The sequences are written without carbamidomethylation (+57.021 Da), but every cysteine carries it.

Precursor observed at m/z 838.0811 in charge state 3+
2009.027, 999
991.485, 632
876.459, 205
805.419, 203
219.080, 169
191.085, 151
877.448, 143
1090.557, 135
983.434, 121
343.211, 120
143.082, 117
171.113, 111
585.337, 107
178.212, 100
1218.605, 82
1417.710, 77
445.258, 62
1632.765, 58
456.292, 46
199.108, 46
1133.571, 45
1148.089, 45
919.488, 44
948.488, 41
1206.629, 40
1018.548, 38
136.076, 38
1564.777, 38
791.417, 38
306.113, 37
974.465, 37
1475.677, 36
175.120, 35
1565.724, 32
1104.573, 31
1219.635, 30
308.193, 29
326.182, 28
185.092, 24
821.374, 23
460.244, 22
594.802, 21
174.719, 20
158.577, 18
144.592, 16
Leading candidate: SMSPTPPLHFAQQVN(deam)AGYEIPAR, 0.98
PTMs: deamidation on N15
Matched intensity: 75%
Backbone bonds with an ion: 14 of 22
Peak identities:
mz,ion
136.076,Y immonium
171.113,internal PT-CO
175.120,y1
185.092,internal SP
191.085,a2
199.108,internal PT
219.080,b2
306.113,b3
326.182,y3-NH3
343.211,y3
445.258,internal PPLH
456.292,y4
585.337,y5
805.419,y7
876.459,y8
974.465,y9-NH3
991.485,y9
1090.557,y10
1218.605,y11
1417.710,y13
1564.777,y14
2009.027,y18

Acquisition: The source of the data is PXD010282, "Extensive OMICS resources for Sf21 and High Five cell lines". Species listed for the study: Spodoptera frugiperda and Trichoplusia ni. Sample conditions: strain: High Five; material: cells; extract: tryptic peptides, high pH reversed-phase prefractionated; method: MaxQuant Andromeda peak list, HCD FTMS. Protein cleavage by trypsin. Fragment peaks have been charge-reduced to 1+ wherever their charge could be determined.